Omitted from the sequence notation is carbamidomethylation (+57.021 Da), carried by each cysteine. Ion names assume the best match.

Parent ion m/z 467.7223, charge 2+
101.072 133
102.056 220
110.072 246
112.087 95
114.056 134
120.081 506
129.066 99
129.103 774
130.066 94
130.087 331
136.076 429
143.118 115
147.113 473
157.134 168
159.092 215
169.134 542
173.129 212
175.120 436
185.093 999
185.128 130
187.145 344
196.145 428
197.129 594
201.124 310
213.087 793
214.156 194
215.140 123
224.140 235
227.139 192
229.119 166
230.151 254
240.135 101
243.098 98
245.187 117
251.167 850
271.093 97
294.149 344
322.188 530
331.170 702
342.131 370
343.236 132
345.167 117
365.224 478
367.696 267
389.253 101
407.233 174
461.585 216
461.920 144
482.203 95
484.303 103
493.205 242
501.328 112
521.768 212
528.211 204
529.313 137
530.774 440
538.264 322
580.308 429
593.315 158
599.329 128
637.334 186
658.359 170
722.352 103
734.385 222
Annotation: y1 = 147.113, y2 = 294.149, y3 = 407.233, y4 = 593.315, y5 = 722.352, b2 = 213.087, b3 = 342.131, b4 = 528.211, y1-H2O = 129.103, y1-NH3 = 130.087, y2-CH4SO = 230.151, y3-CH4SO = 343.236, y4-CH4SO = 529.313, y5-CH4SO = 658.359, a2 = 185.093, Imm-E = 102.056, Imm-W = 159.092
Interpretation: [Delta:H(2)C(2)]-ADEWLM[Oxidation]K
Probability correct: 90%
Calculated monoisotopic mass: 933.4266 Da
Mass error: +3.7 ppm
Share of listed intensity explained: 32%
Precursor neutral mass: 933.430 Da

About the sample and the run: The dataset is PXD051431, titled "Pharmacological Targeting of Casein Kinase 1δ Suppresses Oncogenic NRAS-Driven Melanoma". The sample was taken from Homo sapiens. The study asks how oncogenic NRAS Q61 mutants are stabilised in melanoma and identifies CK1δ and the deubiquitinase USP46 as regulators. Tandem affinity purification coupled to mass spectrometry was used to find interactors of FLAG-S-tagged NRAS Q61R and USP46, compared with an empty vector control, in melanoma cells. Sample details: strain: SK-MEL-103; material: cells; treatment: bait: FLAG-S-NRAS Q61R; extract: tandem affinity purification (anti-FLAG then S-protein). Digest: trypsin. Setup: Q Exactive, HCD.